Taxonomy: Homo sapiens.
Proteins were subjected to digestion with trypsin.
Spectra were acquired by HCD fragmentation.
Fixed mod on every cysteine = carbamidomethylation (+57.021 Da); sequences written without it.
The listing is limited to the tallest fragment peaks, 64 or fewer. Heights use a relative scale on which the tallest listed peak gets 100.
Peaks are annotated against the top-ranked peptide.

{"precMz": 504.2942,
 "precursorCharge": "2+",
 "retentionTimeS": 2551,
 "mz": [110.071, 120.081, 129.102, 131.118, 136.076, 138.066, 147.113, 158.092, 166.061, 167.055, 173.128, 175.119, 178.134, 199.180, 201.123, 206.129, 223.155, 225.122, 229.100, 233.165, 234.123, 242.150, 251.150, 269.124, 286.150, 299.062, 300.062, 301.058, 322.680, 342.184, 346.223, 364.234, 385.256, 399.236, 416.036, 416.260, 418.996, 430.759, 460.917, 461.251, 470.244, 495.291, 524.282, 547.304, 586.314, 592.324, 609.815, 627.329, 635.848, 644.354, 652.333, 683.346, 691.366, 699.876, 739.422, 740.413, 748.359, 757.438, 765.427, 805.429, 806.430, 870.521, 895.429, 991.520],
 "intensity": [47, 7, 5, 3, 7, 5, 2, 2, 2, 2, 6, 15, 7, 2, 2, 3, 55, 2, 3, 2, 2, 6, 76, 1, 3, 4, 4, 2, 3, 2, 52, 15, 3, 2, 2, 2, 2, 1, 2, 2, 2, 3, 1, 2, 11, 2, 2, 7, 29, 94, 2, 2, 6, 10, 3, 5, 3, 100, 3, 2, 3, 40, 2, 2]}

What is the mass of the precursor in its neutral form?
The calculation (m/z − 1.00728) × 2 returns 1006.574 Da.

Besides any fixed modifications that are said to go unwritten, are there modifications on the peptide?
No modifications to list.

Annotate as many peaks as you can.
{"110.071": "imm(H)", "158.092": "y1-17", "175.119": "y1", "223.155": "a2", "229.100": "internal-PM", "242.150": "internal-LQ", "251.150": "b2", "286.150": "y2-17", "322.680": "y5^2+", "342.184": "internal-LPM", "346.223": "b3-18", "364.234": "b3", "399.236": "y3-17", "416.260": "y3", "470.244": "internal-PMLQ", "495.291": "prec-18^2+", "547.304": "y4", "592.324": "b5", "627.329": "y5-17", "644.354": "y5", "740.413": "y6-17", "757.438": "y6", "870.521": "y7"}

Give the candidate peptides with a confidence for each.
* HLLPMLQR 99%

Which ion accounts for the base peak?
The annotation at m/z 757.438 is y6, which stands for the last 6 residues (LPMLQR), charge 1+.